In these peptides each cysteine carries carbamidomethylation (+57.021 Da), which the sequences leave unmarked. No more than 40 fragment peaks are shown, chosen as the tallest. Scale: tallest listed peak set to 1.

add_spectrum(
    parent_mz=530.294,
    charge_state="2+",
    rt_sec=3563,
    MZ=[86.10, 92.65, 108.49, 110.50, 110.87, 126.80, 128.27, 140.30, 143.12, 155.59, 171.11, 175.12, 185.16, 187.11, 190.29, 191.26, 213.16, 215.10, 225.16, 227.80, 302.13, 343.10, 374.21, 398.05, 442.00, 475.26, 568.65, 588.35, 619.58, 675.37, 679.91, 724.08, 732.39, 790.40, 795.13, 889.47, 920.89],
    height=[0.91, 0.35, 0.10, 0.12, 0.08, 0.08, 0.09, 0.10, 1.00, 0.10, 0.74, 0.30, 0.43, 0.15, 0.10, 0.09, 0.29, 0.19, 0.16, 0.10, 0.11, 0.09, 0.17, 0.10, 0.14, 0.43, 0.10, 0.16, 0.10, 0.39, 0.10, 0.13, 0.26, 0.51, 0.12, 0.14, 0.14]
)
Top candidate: GLVDSITAQR, 99%
Molecular formula: C44H78N14O16; Theoretical neutral mass: 1058.5720 Da; Share of listed intensity explained: 68%; Bonds covered: 7 of 9; From protein: Desmoplakin b (LOC115591463, A0A671W225); Protein positions: 4444-4453; Organism: Sparus aurata; Stretches of unproven order: G1-L2, A8-Q9
Assignments: a2 (143.12), imm(L/I) (86.10), b2 (171.11), y7 (790.40), y4 (475.26), int. LV-CO (185.16), y6 (675.37), y1 (175.12), int. LV (213.16), int. VD (215.10), y3 (374.21), y5 (588.35), int. VD-CO (187.11), y8 (889.47), int. VDS (302.13)

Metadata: The material is from Sparus aurata. Sample conditions: material: skin mucus; treatment: hypoxia. The sample was digested using trypsin. Mass spectrometer used: Q Exactive.